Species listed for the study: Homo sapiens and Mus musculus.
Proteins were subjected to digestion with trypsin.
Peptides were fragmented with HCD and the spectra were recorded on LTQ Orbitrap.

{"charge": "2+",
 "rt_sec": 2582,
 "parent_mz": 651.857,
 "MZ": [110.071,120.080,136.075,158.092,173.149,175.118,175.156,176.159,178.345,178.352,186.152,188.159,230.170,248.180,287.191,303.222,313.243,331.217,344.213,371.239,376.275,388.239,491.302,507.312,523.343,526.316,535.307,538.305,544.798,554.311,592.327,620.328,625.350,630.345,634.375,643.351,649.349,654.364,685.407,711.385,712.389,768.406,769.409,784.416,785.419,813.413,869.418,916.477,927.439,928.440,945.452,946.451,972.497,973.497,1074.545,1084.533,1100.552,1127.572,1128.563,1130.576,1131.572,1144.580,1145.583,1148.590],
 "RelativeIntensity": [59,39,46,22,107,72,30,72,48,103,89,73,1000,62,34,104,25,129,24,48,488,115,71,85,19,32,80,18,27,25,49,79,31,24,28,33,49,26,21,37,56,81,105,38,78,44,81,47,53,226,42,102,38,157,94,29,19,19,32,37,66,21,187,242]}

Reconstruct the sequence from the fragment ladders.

A precursor at m/z 651.857 with charge 2+ means a neutral mass of 1301.699 Da.

y fragments, read from the C-terminus, starting with one water and one proton (19.018):
y1 376.275: +357.257 = K(+229.16)
y2 491.302: +115.027 = D
y3 654.364: +163.062 = Y
y4 711.385: +57.021 = G
y5 768.406: +57.021 = G
y7 972.497: +204.091 = tentatively F + G, order unknown
Last y ion to MH+: 330.21 = T with the terminal +229.16

For the b series, read from the N-terminus and start from a proton (1.007):
b1 331.217: +330.210 = T with the terminal +229.16
b2 388.239: +57.022 = G
b3 535.307: +147.068 = F
b4 592.327: +57.020 = G
b5 649.349: +57.022 = G
b7 927.439: +278.090 = tentatively D + Y, or F + M, or M + M(+15.99), order unknown
Gap between the last b ion and the whole peptide (MH+, less water): 357.26 = K(+229.16)

Assigned peptide [TMT6plex]-TGFGGYDK[TMT6plex], theoretical mass 1301.702 Da.

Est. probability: 0.99
Matched peaks: 376.28 (y1) | 491.30 (y2) | 654.36 (y3) | 711.39 (y4) | 768.41 (y5) | 972.50 (y7) | 331.22 (b1) | 388.24 (b2) | 535.31 (b3) | 592.33 (b4) | 649.35 (b5) | 927.44 (b7) | 303.22 (a1) | 507.31 (a3) | 120.08 (imm F) | 136.08 (imm Y) | 230.17 (tag ion)